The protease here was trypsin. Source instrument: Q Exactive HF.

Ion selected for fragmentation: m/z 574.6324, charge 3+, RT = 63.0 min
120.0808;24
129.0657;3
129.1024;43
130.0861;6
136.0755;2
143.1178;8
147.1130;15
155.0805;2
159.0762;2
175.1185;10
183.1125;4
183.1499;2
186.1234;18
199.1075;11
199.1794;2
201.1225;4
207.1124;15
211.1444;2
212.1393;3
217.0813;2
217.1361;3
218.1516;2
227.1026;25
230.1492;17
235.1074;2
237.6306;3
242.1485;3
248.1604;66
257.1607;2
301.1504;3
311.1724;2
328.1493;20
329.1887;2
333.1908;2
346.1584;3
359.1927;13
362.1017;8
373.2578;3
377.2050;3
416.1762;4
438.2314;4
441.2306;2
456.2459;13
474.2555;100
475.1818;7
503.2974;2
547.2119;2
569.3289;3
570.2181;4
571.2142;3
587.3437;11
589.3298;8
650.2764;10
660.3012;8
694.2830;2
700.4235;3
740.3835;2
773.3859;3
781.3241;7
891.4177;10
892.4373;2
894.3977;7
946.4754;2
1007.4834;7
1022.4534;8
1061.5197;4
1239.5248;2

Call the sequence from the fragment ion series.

The precursor is at m/z 574.6324, its charge is 3+, and its neutral mass is 1720.875 Da.

y series, read from the C-terminus, starting from water plus a proton (19.018):
y1 147.1130: +128.0952 = K
y2 248.1604: +101.0474 = T
y3 377.2050: +129.0446 = E
y4 474.2555: +97.0505 = P
y5 587.3437: +113.0882 = L/I
y6 700.4235: +113.0798 = L/I
y8 946.4754: +246.0519 = possibly D + M
y9 1061.5197: +115.0443 = D
What is left from the last y ion to MH+: 660.36 = an open gap

We read the b series from the N-terminus, starting from a proton (1.007):
b ion 129.0657: +128.0584 = possibly Q, or A + G
b ion 242.1485: +113.0828 = L/I
b ion 891.4177: +649.2692 = an open gap
b ion 1022.4534: +131.0357 = M

b 242.1485 plus y 1061.5197 differs from the neutral mass plus two protons by 419.22 = an open gap
b 891.4177 plus y 946.4754 differs from the neutral mass plus two protons by 115.00 = D

That gives {128.0584}L{419.22}DDMLLPETK; these steps do not settle the rest. Read L as L or I.

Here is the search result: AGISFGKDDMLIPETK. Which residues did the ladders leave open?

Gap 128.0584 -> AG (128.059)
Gap 419.22 -> SFGK (419.217)
Peptide mass: 1720.871 Da (calculated).

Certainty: firm, 99%
Ions assigned: 120.0808 (imm(F)) | 129.0657 (b2) | 129.1024 (y1-H2O) | 130.0861 (y1-NH3) | 147.1130 (y1) | 183.1125 (internal IS-H2O) | 183.1499 (internal IP-CO) | 186.1234 (internal GK) | 199.1075 (internal PE-CO) | 201.1225 (internal IS) | 207.1124 (internal SF-CO) | 211.1444 (internal IP) | 227.1026 (internal PE) | 230.1492 (y2-H2O) | 235.1074 (internal SF) | 237.6306 (y4^2) | 242.1485 (b3) | 248.1604 (y2) | 301.1504 (internal GKD) | 311.1724 (b4-H2O) | 328.1493 (internal PET) | 333.1908 (internal FGK) | 359.1927 (y3-H2O) | 362.1017 (internal DDM) | 377.2050 (y3) | 416.1762 (internal GKDD) | 441.2306 (internal IPET) | 456.2459 (y4-H2O) | 474.2555 (y4) | 475.1818 (internal DDML) | 569.3289 (y5-H2O) | 587.3437 (y5) | 700.4235 (y6) | 891.4177 (b9) | 946.4754 (y8) | 1022.4534 (b10) | 1061.5197 (y9)